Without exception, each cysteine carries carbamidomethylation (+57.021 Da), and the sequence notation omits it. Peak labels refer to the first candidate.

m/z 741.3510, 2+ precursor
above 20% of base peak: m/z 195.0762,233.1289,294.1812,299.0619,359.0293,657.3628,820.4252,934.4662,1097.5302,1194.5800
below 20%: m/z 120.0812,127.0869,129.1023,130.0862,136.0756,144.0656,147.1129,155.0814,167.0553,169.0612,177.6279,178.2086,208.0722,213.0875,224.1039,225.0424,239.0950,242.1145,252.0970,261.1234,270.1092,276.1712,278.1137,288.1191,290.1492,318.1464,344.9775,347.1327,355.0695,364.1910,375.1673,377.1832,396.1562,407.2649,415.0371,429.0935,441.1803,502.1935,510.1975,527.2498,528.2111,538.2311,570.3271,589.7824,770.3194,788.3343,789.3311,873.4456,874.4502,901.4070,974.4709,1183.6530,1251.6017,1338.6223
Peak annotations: y_1 +K (147.1129) | y_2 +F (294.1812) | y_3 +I (407.2649) | y_4 +Y (570.3271) | y_5 +S (657.3628) | y_6 +Y (820.4252) | y_7 +N (934.4662) | y_8 +Y (1097.5302) | y_9 +P (1194.5800) | y_10 +G (1251.6017) | b_1 +(ac)-T (144.0656) | b_3 +SG (288.1191) | y_1-H2O (129.1023) | y_1-NH3 (130.0862) | y_2-H2O (276.1712) | b_2-H2O (213.0875) | b_3-H2O (270.1092) | int GP-CO (127.0869) | int GP (155.0814) | int SGP-H2O (224.1039) | int PY-CO (233.1289) | int SGP (242.1145) | int PY (261.1234) | int YN (278.1137) | int GPY (318.1464) | int PYN (375.1673) | int YNY (441.1803) | int YSYI (527.2498) | int YNYS (528.2111) | int PYNY (538.2311) | F immonium (120.0812) | Y immonium (136.0756)
Proposed peptide: (ac)-TSGPYNYSYIFK (confidence 99%)
Mods: acetylation on the N-terminus; Error: +0.0 ppm; Matched intensity: 74%; Backbone bonds with an ion: 11 of 11; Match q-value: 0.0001

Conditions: The study's record names Spodoptera frugiperda and Trichoplusia ni. The sample: strain: High Five; material: cells; extract: tryptic peptides, high pH reversed-phase prefractionated; method: MaxQuant Andromeda peak list, HCD FTMS. Enzyme: trypsin. Fragments with a clear isotope pattern were recalculated as singly charged ions.